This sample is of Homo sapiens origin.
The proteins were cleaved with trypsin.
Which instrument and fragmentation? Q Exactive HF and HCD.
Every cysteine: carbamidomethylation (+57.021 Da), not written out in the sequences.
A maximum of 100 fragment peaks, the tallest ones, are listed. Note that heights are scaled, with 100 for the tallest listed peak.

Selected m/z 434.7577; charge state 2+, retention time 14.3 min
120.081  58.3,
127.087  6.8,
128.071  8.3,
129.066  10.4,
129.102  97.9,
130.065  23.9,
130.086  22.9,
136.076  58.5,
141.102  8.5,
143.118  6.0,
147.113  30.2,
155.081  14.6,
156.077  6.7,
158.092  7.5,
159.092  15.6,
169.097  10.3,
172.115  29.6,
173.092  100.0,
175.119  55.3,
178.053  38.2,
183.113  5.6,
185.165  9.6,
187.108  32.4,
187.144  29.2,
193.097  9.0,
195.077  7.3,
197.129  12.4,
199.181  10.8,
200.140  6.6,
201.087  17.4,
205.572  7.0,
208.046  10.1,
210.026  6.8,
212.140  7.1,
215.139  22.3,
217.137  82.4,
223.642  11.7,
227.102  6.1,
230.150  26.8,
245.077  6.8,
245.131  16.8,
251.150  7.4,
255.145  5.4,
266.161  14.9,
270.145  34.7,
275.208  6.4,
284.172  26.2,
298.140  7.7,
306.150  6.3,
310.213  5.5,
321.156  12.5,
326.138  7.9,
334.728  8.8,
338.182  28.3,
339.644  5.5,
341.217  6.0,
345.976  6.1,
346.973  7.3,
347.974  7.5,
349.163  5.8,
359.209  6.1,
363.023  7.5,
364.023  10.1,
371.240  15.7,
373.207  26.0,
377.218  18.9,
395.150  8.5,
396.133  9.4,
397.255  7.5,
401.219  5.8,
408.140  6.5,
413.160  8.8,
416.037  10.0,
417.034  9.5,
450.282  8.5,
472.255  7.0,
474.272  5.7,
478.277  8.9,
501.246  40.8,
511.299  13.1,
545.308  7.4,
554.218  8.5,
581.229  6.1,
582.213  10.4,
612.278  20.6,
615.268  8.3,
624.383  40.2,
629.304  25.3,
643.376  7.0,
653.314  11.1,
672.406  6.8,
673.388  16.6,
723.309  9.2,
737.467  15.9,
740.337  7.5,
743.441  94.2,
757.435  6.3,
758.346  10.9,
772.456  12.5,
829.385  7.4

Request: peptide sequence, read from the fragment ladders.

A precursor at m/z 434.7577 with charge 2+ means a neutral mass of 867.501 Da.

Take water plus a proton (19.018) as the start and read the y series from the C-terminus:
y1 147.113: +128.095 = K
y2 284.172: +137.059 = H
y3 397.255: +113.083 = L/I
y4 511.299: +114.044 = N
y5 624.383: +113.084 = L/I
y6 737.467: +113.084 = L/I
From the end of the y ladder to the whole peptide (MH+): 131.04 = M

The b ions, taken from the N-terminus, build up from a proton (1.007):
b2 245.131: +244.124 = tentatively F + P, or L/I + M, order unknown
b4 472.255: +227.124 = tentatively A + R, or L/I + N, or Q + V, order unknown
MH+ - H2O - last b ion: 378.24 = an unread stretch

matched_peptide = MLLNLHK; calculated_mass = 867.500 Da. The masses do not tell L from I, so that choice is not read from the ladders.

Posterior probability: 99%
Ion assignments: 129.102 y1-18 | 130.086 y1-17 | 147.113 y1 | 217.137 a2 | 245.131 b2 | 266.161 y2-18 | 284.172 y2 | 397.255 y3 | 472.255 b4 | 511.299 y4 | 624.383 y5 | 737.467 y6
Probable co-eluting peptide: TKFPAEQYYR [z=3] - 175.119 y1 | 230.150 b2 | 338.182 y2 | 377.218 b3 | 474.272 b4 | 501.246 y3 | 545.308 b5 | 629.304 y4 | 758.346 y5 | 829.385 y6